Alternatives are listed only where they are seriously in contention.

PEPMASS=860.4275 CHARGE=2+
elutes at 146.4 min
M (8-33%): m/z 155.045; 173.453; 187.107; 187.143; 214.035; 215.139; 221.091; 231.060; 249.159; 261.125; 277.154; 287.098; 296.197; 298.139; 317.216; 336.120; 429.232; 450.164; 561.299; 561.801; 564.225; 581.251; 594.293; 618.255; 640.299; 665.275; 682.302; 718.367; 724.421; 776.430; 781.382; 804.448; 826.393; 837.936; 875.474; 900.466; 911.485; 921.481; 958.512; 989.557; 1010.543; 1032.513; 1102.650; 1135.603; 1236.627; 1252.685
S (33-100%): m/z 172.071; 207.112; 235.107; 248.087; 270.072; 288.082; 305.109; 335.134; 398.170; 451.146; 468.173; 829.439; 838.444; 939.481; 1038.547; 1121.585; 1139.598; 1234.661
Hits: {"YAYLEK[Carboxymethyl]LVTLYGND": "fair"}
Precursor neutral mass: 1718.840 Da
Labelled peaks:
y4-NH3	451.15
b7	939.48
y4	468.17
b8	1038.55
b9-H2O	1121.59
y3	305.11
y2	248.09
internal GN	172.07
b2	235.11
b9	1139.60
b10-H2O	1234.66
y3-NH3	288.08
internal YGN	335.13
a2	207.11
b3	398.17
y2-NH3	231.06
b6	826.39
internal YL-CO	249.16
y6	682.30
internal TL	215.14
b5	640.30
internal YG	221.09
internal YL	277.15
internal LEK[Carboxymethyl]	429.23
y5	581.25
y6-NH3	665.28
a7	911.49
y3-H2O	287.10
y5-NH3	564.23
b10	1252.69
b9-H2O++ isotope	561.80
internal TL-CO	187.14
y4-H2O	450.16
b9-H2O++	561.30

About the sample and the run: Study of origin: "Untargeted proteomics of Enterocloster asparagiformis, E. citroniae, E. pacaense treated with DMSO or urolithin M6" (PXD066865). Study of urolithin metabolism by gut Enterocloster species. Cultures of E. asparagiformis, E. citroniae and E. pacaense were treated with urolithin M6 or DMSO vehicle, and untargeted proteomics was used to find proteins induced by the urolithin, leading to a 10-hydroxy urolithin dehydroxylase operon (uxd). Sample conditions: material: cell lysate; treatment: vehicle (DMSO); time: 4 h. Digestion of the proteins employed trypsin. Run on Orbitrap Fusion.